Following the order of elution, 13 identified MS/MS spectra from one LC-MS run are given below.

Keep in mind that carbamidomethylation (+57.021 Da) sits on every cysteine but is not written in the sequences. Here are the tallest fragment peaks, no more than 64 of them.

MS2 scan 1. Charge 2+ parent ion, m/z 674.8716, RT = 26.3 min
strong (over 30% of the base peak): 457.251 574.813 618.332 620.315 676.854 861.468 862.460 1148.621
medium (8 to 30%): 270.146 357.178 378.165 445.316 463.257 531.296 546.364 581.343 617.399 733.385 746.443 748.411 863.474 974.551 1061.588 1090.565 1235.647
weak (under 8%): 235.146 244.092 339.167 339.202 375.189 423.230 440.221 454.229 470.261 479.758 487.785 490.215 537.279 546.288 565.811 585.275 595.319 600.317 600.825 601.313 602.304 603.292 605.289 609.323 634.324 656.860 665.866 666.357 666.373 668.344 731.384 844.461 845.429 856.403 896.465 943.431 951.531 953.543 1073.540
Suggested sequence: ISSSLDEATGLKK
Match probability: 0.99
Precursor mass error: +3.0 ppm
Peak identities: y(8) = 861.468, y(11)(2+) = 574.813, y(12)(2+) = 618.332, y(11) = 1148.621, y(9) = 974.551, y(7) = 746.443, y(12) = 1235.647, y(5) = 546.364, y(10) = 1061.588, y(6) = 617.399, y(10)(2+) = 531.296, b(4)-H2O = 357.178, y(4) = 445.316, b(3)-H2O = 270.146, y(11)-H2O(2+) = 565.811, y(12)-H2O(2+) = 609.323, b(6) = 603.292, p-NH3(2+) = 666.357, b(10)-H2O = 943.431, b(4) = 375.189, y(9)(2+) = 487.785, p-H2O(2+) isotope = 666.373, p-H2O(2+) = 665.866, b(5)-H2O = 470.261

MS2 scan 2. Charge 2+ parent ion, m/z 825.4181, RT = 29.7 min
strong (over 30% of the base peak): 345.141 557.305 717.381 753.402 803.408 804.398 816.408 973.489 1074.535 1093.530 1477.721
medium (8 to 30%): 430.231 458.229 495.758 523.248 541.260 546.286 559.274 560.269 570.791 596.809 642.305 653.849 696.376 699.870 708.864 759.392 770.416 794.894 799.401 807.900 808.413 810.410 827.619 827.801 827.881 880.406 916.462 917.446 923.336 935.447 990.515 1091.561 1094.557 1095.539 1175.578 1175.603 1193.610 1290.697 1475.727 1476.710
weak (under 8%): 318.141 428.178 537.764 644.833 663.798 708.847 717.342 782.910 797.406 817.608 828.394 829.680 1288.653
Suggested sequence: SEQLTTGYGRPLGDR
Match probability: 0.99
Precursor mass error: +2.9 ppm
Peak identities: p-H2O(2+) = 816.408, y(13)(2+) = 717.381, y(5) = 557.305, y(9)-NH3 = 973.489, b(3) = 345.141, b(10) = 1093.530, y(7)-NH3 = 753.402, y(10)-NH3 = 1074.535, y(11)-NH3 = 1175.578, b(6)-H2O = 642.305, y(13)-NH3(2+) = 708.864, y(11)(2+) = 596.809, y(8)-NH3 = 916.462, b(14) = 1475.727, b(5) = 559.274, b(4) = 458.229, y(6)-NH3 = 696.376, y(10) = 1091.561, y(9)(2+) = 495.758, b(8) = 880.406, b(5)-H2O = 541.260, y(10)(2+) = 546.286, y(9) = 990.515, a(4) = 430.231, b(7) = 717.342, y(12)-NH3(2+) = 644.833

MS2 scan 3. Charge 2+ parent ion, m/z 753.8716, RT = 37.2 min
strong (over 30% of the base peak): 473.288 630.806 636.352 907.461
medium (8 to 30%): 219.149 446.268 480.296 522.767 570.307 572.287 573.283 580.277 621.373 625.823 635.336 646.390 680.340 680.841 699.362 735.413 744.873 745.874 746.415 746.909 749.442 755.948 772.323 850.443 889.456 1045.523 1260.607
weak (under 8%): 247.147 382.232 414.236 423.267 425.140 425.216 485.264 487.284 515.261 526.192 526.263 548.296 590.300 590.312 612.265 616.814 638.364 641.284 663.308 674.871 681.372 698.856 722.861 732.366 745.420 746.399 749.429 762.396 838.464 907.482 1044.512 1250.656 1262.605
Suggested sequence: FVTDHGDVYGLQR
Match probability: 0.99
Precursor mass error: +1.6 ppm
Peak identities: y(11)(2+) = 630.806, y(8) = 907.461, y(5) = 636.352, y(4) = 473.288, y(9)(2+) = 522.767, y(10)(2+) = 580.277, y(6) = 735.413, p-H2O(2+) = 744.873, y(7) = 850.443, y(12)(2+) isotope = 680.841, b(7) = 772.323, y(8)-H2O = 889.456, y(12)(2+) = 680.340, a(2) = 219.149, y(11) = 1260.607, int(DHGD) = 425.140, y(9) = 1044.512, b(2) = 247.147

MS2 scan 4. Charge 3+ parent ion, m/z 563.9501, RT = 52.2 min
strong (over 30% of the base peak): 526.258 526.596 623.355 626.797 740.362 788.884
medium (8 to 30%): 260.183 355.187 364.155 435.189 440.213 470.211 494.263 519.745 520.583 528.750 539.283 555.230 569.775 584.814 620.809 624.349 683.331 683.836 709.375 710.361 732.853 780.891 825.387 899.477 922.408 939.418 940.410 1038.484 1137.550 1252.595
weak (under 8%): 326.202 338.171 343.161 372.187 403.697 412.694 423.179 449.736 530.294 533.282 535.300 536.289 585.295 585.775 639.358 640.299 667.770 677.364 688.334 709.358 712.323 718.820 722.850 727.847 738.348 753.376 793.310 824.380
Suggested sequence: IPNLDVVDDYRNEK
Match probability: 0.99
Precursor mass error: -5.0 ppm
Peak identities: y(13)(3+) isotope = 526.596, y(13)(3+) = 526.258, y(12)(2+) = 740.362, y(13)(2+) = 788.884, y(10)(2+) = 626.797, y(8) = 1038.484, y(7) = 939.418, int(PNLDV) = 539.283, y(11)(2+) = 683.331, y(8)(2+) = 519.745, int(PNLD) = 440.213, y(9) = 1137.550, y(5)(2+) = 355.187, y(10) = 1252.595, y(7)(2+) = 470.211, y(7)-NH3 = 922.408, int(NLD) = 343.161, y(5) = 709.358, y(3)-H2O = 372.187, y(6) = 824.380, y(6)(2+) = 412.694, y(6)-H2O(2+) = 403.697

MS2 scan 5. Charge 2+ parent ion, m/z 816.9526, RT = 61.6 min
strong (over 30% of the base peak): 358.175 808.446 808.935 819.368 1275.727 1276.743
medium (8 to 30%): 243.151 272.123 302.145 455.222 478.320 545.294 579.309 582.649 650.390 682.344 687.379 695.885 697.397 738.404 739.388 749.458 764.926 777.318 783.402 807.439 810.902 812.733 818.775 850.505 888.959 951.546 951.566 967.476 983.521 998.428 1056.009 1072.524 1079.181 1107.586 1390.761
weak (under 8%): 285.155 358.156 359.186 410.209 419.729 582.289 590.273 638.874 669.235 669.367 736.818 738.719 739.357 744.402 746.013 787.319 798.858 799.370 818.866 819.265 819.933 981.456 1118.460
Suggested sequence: NKDPINTTVATLFAK
Match probability: 0.99
Precursor mass error: +1.5 ppm
Peak identities: b(3) = 358.175, p-NH3(2+) = 808.446, y(12) = 1275.727, y(8) = 850.505, y(6) = 650.390, b(4) = 455.222, y(13) = 1390.761, b(9) = 983.521, b(7) = 783.402, y(13)(2+) = 695.885, y(13)-NH3(2+) = 687.379, y(7) = 749.458, b(6) = 682.344, y(9) = 951.546

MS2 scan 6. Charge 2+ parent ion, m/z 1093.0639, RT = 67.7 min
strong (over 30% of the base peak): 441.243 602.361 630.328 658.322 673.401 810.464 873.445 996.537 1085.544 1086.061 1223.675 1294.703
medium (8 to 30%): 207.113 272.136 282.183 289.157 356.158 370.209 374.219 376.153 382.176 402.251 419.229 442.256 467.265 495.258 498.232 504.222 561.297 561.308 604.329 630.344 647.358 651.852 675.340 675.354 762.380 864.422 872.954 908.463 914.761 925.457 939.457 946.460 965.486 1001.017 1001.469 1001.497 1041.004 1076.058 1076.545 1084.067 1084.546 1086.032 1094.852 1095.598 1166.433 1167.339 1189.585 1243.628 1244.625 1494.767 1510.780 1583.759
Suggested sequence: ALANAAFSESGGLWHASLINR
Match probability: 0.99
Precursor mass error: +2.6 ppm
Peak identities: y(6) = 673.401, y(7) = 810.464, y(8) = 996.537, y(5) = 602.361, b(5) = 441.243, y(11) = 1223.675, b(6)-NH3 = 495.258, y(17)(2+) = 908.463, y(18)(2+) = 965.486, y(3) = 402.251, y(2) = 289.157, b(13) = 1189.585, p-NH3(2+) = 1084.546, b(11)-H2O = 1001.469, p-H2O(2+) = 1084.067, b(4) = 370.209, b(16) = 1583.759, y(16)(2+) = 872.954, y(2)-NH3 = 272.136, y(19)(2+) = 1001.017, y(16)-NH3(2+) = 864.422

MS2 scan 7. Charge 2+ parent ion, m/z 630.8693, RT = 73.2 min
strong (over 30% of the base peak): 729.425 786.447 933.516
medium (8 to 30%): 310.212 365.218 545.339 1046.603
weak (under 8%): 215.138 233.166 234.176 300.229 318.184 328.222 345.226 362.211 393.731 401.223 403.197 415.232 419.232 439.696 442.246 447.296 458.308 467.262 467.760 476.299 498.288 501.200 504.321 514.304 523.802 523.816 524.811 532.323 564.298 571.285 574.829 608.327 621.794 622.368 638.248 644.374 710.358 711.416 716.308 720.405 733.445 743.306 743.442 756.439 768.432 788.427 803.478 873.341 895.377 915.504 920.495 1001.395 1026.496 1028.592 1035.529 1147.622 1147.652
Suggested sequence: LTLFGPSSIIGR
Match probability: 0.99
Precursor mass error: +0.2 ppm
Peak identities: y(8) = 786.447, y(9) = 933.516, y(7) = 729.425, b(3)-H2O = 310.212, y(10) = 1046.603, y(7)(2+) = 365.218, y(5) = 545.339, y(4) = 458.308, a(5) = 504.321, y(9)(2+) = 467.262, y(11) = 1147.652, y(3) = 345.226, b(5)-H2O = 514.304, p-NH3(2+) = 622.368, y(8)(2+) = 393.731, y(8)-H2O = 768.432, y(9)-H2O = 915.504, b(2) = 215.138, y(10)(2+) = 523.802, y(7)-H2O = 711.416, int(TLFG) = 419.232, b(3) = 328.222, y(10)-H2O = 1028.592, int(LFGP) = 415.232, a(3) = 300.229, b(5) = 532.323

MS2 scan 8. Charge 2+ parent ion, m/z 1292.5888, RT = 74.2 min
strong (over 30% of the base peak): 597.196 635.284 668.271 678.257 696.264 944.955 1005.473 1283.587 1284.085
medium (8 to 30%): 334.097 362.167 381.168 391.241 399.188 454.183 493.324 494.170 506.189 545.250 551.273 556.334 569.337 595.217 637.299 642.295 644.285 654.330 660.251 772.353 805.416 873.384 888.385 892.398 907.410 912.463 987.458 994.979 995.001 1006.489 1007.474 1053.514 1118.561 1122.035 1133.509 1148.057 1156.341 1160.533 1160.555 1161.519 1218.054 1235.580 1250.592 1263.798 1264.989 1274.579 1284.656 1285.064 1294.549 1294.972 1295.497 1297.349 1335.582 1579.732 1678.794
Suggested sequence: TYGCDVPLVLMNSFNTHEETEK
Match probability: 0.90
Precursor mass error: +0.4 ppm
Peak identities: b(6) = 696.264, p-NH3(2+) = 1284.085, y(16)(2+) = 944.955, b(6)-H2O = 678.257, y(5) = 635.284, b(9) = 1005.473, b(5) = 597.196, p-H2O(2+) = 1283.587, a(6) = 668.271, b(10) = 1118.561, y(7) = 873.384, b(9)-H2O = 987.458, y(20)(2+) = 1160.533, y(6) = 772.353, y(11) = 1335.582, y(13) = 1579.732, b(8)-H2O = 888.385, y(14) = 1678.794

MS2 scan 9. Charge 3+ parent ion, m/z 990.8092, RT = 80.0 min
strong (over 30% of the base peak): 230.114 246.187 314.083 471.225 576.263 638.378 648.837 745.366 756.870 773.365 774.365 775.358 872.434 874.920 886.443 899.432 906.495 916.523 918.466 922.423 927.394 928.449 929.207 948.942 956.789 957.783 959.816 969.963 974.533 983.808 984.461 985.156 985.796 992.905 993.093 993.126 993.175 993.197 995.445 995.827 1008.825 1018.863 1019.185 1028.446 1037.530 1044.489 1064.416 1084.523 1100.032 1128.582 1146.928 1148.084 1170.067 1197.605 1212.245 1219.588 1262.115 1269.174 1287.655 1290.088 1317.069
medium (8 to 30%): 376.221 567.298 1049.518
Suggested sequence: [-17.0265]-QIYTFHIIETDNSEYSKENWLQTK
Match probability: 0.90
Precursor mass error: -0.9 ppm
Peak identities: b(7) = 886.443, y(7) = 918.466, y(12)(2+) = 756.870, a(6) = 745.366, b(9) = 1128.582, b(4)-H2O = 471.225, y(10)(2+) = 648.837, b(6) = 773.365, y(3) = 376.221, y(9)(2+) = 567.298

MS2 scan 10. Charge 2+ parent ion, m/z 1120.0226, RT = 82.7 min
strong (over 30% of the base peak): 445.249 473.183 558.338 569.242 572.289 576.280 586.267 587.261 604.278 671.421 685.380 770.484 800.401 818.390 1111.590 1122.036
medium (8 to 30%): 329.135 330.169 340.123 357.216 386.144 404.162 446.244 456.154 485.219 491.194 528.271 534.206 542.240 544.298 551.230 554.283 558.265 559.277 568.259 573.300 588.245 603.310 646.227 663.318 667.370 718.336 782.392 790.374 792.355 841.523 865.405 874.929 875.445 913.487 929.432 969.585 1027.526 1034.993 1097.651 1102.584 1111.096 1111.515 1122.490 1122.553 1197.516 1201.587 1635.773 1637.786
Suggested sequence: GNMTSIPVELCATFDADEIR
Match probability: 0.90
Precursor mass error: +0.4 ppm
Peak identities: b(6)-H2O = 586.267, b(6) = 604.278, y(14)(2+) = 818.390, b(5)-H2O = 473.183, a(6) = 576.280, b(8) = 800.401, y(14) = 1635.773, y(10) = 1197.516, b(4) = 404.162, b(5) = 491.194, b(8)-H2O = 782.392, b(9) = 929.432, b(4)-H2O = 386.144, p-NH3(2+) = 1111.515, y(15)(2+) = 874.929, y(6) = 718.336, y(7) = 865.405, y(5) = 603.310

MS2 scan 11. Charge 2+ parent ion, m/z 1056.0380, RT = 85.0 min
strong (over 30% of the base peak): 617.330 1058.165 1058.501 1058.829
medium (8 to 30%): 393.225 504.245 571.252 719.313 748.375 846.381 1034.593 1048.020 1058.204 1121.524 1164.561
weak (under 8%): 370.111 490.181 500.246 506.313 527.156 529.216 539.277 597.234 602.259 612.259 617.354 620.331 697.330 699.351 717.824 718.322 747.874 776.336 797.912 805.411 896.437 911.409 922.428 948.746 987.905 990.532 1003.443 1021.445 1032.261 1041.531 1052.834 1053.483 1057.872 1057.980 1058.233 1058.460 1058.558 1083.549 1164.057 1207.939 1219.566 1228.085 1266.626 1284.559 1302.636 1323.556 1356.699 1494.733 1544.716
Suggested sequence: FDLQLPLYGPYHIDYTR
Match probability: 0.90
Precursor mass error: +4.3 ppm
Peak identities: b(5) = 617.330, b(4) = 504.245, y(12)(2+) = 747.874, y(12) = 1494.733, y(11)(2+) = 699.351, b(8) = 990.532

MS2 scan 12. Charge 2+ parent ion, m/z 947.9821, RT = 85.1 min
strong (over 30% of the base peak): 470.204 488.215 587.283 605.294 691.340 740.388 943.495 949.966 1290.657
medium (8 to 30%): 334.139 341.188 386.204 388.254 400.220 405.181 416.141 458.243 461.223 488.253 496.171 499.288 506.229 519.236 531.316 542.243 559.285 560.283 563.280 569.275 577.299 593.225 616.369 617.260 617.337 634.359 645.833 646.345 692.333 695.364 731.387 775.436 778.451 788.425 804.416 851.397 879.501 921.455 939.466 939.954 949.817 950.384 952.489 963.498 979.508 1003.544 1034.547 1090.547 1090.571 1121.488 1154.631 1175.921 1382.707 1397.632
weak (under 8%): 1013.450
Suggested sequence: EGFATVPDVTFDDIGALK
Match probability: 0.90
Precursor mass error: +7.2 ppm
Peak identities: b(6)-H2O = 587.283, y(12) = 1290.657, b(6) = 605.294, b(5)-H2O = 488.215, a(6) = 577.299, y(12)(2+) = 645.833, b(5) = 506.229, b(4) = 405.181, y(6) = 616.369, y(9) = 979.508, y(13)(2+) = 695.364, p-NH3(2+) = 939.466, b(3) = 334.139, y(7) = 731.387, y(4) = 388.254

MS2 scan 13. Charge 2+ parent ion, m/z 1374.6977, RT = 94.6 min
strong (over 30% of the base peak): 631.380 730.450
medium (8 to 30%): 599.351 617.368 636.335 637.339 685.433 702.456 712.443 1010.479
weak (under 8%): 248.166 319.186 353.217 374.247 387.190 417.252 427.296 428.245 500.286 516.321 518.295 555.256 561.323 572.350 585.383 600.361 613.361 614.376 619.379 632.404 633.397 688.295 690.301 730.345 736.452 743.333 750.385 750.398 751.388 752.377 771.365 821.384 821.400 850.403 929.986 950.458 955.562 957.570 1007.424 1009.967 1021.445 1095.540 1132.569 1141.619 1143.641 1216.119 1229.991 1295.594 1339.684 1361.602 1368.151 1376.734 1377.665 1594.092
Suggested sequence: GFISLLVPGAGEPNFDALEANPYQTK
Match probability: 0.90
Precursor mass error: +0.1 ppm
Peak identities: b(7) = 730.450, b(6) = 631.380, b(7)-H2O = 712.443, a(7) = 702.456, y(5) = 636.335, b(10) = 955.562, y(19)(2+) = 1009.967, b(6)-H2O = 613.361, b(5)-H2O = 500.286, b(5) = 518.295, y(23)(2+) = 1216.119, y(7) = 821.400, y(8) = 950.458, y(6) = 750.385, b(12) = 1141.619

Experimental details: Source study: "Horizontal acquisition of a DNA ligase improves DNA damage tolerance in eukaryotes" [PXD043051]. Sample: Adineta vaga. The sample: material: whole animal soluble protein extract. The protease used was trypsin. Acquisition instrument: timsTOF Pro.